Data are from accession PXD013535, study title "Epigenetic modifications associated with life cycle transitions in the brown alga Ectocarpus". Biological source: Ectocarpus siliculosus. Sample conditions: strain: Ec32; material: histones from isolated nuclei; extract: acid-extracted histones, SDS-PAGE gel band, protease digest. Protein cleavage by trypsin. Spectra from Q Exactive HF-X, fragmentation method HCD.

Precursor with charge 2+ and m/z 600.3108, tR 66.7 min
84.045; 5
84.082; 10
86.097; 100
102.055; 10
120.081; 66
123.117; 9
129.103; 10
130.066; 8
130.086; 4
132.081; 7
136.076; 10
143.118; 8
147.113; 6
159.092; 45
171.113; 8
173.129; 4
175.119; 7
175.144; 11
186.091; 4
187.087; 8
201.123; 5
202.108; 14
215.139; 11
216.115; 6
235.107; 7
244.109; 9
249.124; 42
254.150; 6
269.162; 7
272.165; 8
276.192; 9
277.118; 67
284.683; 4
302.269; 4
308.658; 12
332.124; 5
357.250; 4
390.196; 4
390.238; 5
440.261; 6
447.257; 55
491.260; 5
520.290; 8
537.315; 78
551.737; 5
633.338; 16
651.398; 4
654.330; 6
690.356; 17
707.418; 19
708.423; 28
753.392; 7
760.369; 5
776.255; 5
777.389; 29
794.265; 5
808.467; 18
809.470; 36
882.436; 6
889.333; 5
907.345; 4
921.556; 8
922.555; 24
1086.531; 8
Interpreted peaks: 147.11 y(1), 491.26 y(4), 654.33 y(5), 753.39 y(6), 882.44 y(7), 1086.53 y(9), 171.11 b(2), 129.10 y(1)-H2O, 130.09 y(1)-NH3, 143.12 a(2), 84.05 Imm-E-H2O, 84.08 Imm-K-NH3, 86.10 Imm-L/I, 102.06 Imm-E, 120.08 Imm-F, 136.08 Imm-Y
What it could be: {"IGFEVYC(pam)IGK": "likely"}
Observed mass: 1198.607 Da